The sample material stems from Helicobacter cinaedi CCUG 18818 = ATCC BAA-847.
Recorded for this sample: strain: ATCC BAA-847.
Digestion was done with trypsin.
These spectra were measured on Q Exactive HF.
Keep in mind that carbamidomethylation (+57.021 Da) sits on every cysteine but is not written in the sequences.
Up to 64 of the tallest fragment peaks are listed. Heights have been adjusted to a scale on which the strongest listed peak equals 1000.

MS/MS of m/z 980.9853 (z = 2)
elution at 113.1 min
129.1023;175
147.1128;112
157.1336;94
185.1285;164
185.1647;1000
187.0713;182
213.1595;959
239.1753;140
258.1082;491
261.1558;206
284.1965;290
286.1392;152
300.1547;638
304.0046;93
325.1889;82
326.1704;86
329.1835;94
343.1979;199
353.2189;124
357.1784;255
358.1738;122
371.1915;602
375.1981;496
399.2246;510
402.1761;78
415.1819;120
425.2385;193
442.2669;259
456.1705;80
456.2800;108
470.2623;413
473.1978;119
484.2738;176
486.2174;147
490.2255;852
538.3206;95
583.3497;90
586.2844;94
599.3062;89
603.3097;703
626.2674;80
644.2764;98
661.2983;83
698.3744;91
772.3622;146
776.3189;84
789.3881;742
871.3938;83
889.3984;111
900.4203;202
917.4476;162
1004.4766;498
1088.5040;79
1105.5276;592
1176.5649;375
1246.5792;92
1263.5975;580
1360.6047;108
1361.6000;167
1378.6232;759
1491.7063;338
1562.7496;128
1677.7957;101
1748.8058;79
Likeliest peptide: VLADALDSATSQWLDNNK
Estimated confidence: almost certain, 99%
Calculated monoisotopic mass: 1959.9538 Da; Mass error: +1.2 ppm; Intensity explained: 83%; Backbone bonds with an ion: 16 of 17; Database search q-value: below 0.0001; Precursor neutral mass: 1959.956 Da; Residues whose order the peaks leave open: V1-L2
Marked peaks: [(129.1023, "y1-18"), (147.1128, "y1"), (157.1336, "internal-LA-28"), (185.1285, "internal-LA"), (185.1647, "a2"), (187.0713, "internal-AD"), (213.1595, "b2"), (258.1082, "internal-ADA"), (261.1558, "y2"), (284.1965, "b3"), (300.1547, "internal-LAD"), (358.1738, "y3-17"), (371.1915, "internal-LADA"), (375.1981, "y3"), (399.2246, "b4"), (402.1761, "internal-SQW"), (415.1819, "internal-DALD"), (442.2669, "a5"), (470.2623, "b5"), (473.1978, "y4-17"), (490.2255, "y4"), (583.3497, "b6"), (586.2844, "y5-17"), (603.3097, "y5"), (698.3744, "b7"), (772.3622, "y6-17"), (789.3881, "y6"), (900.4203, "y7-17"), (917.4476, "y7"), (1004.4766, "y8"), (1088.5040, "y9-17"), (1105.5276, "y9"), (1176.5649, "y10"), (1246.5792, "y11-17"), (1263.5975, "y11"), (1360.6047, "y12-18"), (1361.6000, "y12-17"), (1378.6232, "y12"), (1491.7063, "y13"), (1562.7496, "y14"), (1748.8058, "y16")]